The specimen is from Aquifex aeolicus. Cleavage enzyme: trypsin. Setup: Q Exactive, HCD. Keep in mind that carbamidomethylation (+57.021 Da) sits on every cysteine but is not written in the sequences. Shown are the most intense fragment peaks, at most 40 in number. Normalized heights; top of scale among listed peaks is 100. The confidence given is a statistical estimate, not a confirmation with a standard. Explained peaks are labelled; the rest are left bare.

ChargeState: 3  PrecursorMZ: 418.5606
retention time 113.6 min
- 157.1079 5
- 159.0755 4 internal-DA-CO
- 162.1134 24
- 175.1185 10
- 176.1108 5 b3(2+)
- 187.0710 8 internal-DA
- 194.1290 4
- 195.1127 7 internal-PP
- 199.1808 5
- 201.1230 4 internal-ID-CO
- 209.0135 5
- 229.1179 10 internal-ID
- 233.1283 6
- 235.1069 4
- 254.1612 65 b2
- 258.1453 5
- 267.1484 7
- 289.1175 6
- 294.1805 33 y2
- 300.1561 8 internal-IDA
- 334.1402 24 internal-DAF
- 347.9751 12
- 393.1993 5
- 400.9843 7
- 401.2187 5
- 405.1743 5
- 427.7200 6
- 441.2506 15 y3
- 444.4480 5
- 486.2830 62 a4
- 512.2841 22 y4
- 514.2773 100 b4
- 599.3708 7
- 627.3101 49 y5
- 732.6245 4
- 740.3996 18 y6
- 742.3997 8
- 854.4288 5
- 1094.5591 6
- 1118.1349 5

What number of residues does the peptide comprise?
10 residues long.

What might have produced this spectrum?
1) RPPYIDAFFK: almost certain

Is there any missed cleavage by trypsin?
No site was missed.

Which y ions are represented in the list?
y2, y3, y4, y5 and y6.

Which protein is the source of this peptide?
Superoxide dismutase [Fe] (sodB, O67470), residues 178 to 187.